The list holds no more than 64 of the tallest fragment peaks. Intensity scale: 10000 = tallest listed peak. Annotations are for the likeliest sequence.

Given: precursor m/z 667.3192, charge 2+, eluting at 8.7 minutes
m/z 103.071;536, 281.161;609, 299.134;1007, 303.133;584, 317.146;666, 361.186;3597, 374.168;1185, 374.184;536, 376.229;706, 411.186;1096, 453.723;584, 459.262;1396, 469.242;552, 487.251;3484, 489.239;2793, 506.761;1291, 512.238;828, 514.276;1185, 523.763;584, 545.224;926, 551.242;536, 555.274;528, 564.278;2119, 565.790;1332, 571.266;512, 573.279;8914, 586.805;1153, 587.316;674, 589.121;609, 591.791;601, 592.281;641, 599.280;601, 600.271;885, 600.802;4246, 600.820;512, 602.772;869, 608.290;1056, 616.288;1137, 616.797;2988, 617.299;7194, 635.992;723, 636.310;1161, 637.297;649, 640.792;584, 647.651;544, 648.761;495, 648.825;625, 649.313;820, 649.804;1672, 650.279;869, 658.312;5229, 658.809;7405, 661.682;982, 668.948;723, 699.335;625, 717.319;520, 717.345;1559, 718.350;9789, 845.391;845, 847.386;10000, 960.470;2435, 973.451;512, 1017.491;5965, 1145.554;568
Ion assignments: y3 (361.186), y4 (489.239), y5 (617.299), y6 (718.350), y7 (847.386), y8 (960.470), y9 (1017.491), y10 (1145.554), y10²⁺ (573.279), y11²⁺ (616.797), b3 (317.146), b4 (374.168), b5 (487.251), b6 (616.288), b7 (717.345), b8 (845.391), b9 (973.451), b11²⁺ (600.802), y5-H2O (599.280), y5-NH3 (600.271), y10-H2O²⁺ (564.278), y11-NH3²⁺ (608.290), b3-H2O (299.134), b5-H2O (469.242), b7-H2O (699.335), b11-H2O²⁺ (591.791), b11-NH3²⁺ (592.281), precursor-H2O²⁺ (658.312), precursor-NH3²⁺ (658.809), TQQR internal (514.276)
Top candidate: TSQGLETQQRAD [99%]
PTMs: none | Elemental formula: C52H88N18O23 | Explained intensity: 77% | Cleavages seen: 10 of 11 | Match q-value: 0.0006 | Measured neutral mass: 1332.624 Da | Order taken from the database: R10-A11

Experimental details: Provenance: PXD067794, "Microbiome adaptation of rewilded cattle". Organism of origin: Bos taurus. Conditions of this sample: material: feces; setting: rewilded free-ranging herd, forest and coastal foraging; extract: microbial cell protein, in-gel tryptic digest. For digestion, trypsin was used. Run on timsTOF Pro.